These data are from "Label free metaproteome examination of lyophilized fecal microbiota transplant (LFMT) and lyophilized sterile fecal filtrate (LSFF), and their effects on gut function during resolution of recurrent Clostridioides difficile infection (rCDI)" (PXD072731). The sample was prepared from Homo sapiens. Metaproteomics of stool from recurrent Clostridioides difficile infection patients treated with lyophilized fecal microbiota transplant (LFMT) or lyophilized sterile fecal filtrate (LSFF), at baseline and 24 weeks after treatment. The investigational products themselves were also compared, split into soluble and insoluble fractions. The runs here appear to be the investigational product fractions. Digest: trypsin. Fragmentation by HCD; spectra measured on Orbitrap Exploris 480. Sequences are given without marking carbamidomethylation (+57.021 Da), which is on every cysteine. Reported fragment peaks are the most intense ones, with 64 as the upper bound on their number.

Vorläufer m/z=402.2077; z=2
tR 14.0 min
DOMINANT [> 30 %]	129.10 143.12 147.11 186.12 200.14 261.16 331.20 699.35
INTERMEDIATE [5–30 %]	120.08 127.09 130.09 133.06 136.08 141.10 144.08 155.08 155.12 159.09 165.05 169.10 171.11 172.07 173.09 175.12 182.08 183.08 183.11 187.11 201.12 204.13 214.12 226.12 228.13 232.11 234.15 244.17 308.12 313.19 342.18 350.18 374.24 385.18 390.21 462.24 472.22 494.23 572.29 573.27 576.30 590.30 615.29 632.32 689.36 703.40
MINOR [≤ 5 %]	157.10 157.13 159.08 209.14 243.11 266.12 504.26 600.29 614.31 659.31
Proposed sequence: NVQMPSK
Certainty: 99%
Mods: none
Calculated monoisotopic mass: 802.4007 Da
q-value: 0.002
Organism: Homo sapiens
Specificity: one end was not made by the enzyme
Order not fixed by the main ion series: none
Interpreted peaks: 129.10 y1-H2O | 130.09 y1-NH3 | 147.11 y1 | 186.12 a2 | 214.12 b2 | 234.15 y2 | 313.19 y3-H2O | 331.20 y3 | 342.18 b3 | 462.24 y4 | 572.29 y5-H2O | 573.27 y5-NH3 | 590.30 y5 | 689.36 y6